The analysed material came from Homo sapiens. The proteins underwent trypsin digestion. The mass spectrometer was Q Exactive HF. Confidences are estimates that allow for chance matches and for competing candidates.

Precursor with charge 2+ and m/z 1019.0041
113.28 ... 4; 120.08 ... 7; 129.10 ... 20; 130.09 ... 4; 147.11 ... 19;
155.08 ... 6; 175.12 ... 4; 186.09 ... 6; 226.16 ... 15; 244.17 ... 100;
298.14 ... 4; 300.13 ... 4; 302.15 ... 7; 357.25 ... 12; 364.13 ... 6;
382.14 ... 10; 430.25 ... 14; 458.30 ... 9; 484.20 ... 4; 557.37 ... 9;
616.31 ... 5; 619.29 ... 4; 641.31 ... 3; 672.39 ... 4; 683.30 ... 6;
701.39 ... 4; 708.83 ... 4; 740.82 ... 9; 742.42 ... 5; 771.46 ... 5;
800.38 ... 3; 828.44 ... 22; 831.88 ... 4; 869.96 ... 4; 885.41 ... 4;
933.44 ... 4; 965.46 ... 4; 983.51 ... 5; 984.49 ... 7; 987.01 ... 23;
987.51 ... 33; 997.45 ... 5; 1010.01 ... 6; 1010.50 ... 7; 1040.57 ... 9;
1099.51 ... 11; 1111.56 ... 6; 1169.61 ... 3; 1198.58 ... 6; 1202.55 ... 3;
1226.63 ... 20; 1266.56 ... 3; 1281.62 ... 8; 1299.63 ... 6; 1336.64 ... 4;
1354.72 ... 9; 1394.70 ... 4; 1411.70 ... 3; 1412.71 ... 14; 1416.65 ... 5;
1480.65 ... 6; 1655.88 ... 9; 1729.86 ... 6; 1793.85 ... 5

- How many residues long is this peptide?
  A total of 19 residues.

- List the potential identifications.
  * FSM(ox)PGFKGEGPDVDVTLPK: 99%

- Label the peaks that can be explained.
  147.11 y1; 244.17 y2; 357.25 y3; 458.30 y4; 557.37 y5; 672.39 y6; 771.46 y7; 1040.57 y10; 1169.61 y11; 1226.63 y12; 1354.72 y13; 1655.88 y16; 828.44 y16++; 382.14 b3; 997.45 b9; 1266.56 b12; 1480.65 b14; 740.82 b14++; 1793.85 b17; 129.10 y1-H2O; 130.09 y1-NH3; 226.16 y2-H2O; 364.13 b3-H2O; 619.29 b6-CH4SO; 933.44 b9-CH4SO; 1202.55 b12-CH4SO; 1416.65 b14-CH4SO; 831.88 b16-H2O++; 987.01 prec-CH4SO++; 1010.50 prec-NH3++; 155.08 internal PG; 302.15 internal PGF; 430.25 internal PGFK; 616.31 internal PGFKGE; 120.08 F immonium; 987.51 prec-CH4SO++ 13C

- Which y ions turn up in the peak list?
  y1, y2, y3, y4, y5, y6, y7, y10, y11, y12, y13 and y16.